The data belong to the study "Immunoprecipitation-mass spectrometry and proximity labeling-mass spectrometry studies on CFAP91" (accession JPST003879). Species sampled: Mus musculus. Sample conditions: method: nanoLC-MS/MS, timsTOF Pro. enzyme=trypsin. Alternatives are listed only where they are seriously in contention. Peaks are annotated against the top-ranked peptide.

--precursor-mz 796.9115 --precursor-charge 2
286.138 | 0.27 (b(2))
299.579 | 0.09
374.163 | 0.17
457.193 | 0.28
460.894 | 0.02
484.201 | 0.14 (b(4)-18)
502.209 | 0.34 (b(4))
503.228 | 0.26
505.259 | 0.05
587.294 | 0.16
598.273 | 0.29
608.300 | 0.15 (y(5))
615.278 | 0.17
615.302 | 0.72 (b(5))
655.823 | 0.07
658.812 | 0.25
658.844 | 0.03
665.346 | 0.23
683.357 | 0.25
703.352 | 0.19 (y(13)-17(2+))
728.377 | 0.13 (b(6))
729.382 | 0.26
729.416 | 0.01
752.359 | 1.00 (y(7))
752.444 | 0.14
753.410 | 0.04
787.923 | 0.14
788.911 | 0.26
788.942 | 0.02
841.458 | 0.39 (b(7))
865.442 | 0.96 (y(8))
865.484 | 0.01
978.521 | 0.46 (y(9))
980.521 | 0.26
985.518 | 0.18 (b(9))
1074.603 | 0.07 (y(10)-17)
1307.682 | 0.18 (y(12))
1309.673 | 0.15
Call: [+57.0215]-LDTDILLGSTC[+57.0215]SLK
P(correct): 0.35